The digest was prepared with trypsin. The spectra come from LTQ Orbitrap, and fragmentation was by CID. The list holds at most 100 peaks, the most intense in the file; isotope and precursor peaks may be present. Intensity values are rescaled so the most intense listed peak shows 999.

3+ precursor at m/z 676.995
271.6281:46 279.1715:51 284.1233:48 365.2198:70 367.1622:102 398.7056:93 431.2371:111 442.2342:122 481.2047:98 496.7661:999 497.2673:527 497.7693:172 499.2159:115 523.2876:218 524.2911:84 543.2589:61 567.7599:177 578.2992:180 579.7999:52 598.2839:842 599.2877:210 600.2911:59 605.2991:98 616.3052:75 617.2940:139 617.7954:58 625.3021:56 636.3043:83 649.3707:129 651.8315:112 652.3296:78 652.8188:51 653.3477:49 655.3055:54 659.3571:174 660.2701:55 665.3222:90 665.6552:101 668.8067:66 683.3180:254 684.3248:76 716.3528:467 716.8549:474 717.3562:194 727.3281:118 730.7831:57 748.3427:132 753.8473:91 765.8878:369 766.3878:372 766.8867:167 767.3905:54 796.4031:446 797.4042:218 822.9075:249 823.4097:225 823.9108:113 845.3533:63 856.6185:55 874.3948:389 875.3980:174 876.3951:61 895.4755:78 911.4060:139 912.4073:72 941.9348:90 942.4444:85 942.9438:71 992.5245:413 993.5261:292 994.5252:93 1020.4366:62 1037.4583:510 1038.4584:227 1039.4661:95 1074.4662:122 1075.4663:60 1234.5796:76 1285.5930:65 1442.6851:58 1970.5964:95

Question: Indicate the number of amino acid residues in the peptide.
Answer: Residues: 18.

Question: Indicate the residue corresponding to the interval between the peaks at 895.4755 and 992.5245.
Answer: Difference 97.0490, in line with proline (P) (residue mass 97.0528).

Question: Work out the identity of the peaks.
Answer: {"365.2198": "y3 +AFK", "523.2876": "y5 +GT", "683.3180": "y6 +C(cam)", "796.4031": "y7 +L", "398.7056": "y7++", "895.4755": "y8 +V", "992.5245": "y9 +P", "496.7661": "y9++", "578.2992": "y10++ +Y", "651.8315": "y11++ +F", "716.3528": "y12++ +E", "765.8878": "y13++ +V", "822.9075": "y14++ +N", "616.3052": "y16+++ +TT", "284.1233": "b3 +(pyro)-QAT", "499.2159": "b5 +TN", "598.2839": "b6 +V", "727.3281": "b7 +E", "874.3948": "b8 +F", "1037.4583": "b9 +Y", "367.1622": "b4-H2O", "481.2047": "b5-H2O", "1020.4366": "b9-NH3", "497.2673": "y9++ 13C", "497.7693": "y9++ 13C2", "524.2911": "y5 13C", "599.2877": "b6 13C", "600.2911": "b6 13C2", "652.3296": "y11++ 13C", "684.3248": "y6 13C", "716.8549": "y12++ 13C", "717.3562": "y12++ 13C2", "766.3878": "y13++ 13C", "766.8867": "y13++ 13C2", "767.3905": "y13++ 13C3", "797.4042": "y7 13C", "823.4097": "y14++ 13C", "823.9108": "y14++ 13C2", "875.3980": "b8 13C", "876.3951": "b8 13C2", "993.5261": "y9 13C", "994.5252": "y9 13C2", "1038.4584": "b9 13C", "1039.4661": "b9 13C2"}

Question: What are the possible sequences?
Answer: (pyro)-QATTNVEFYPVLC(cam)GTAFK, probability 0.99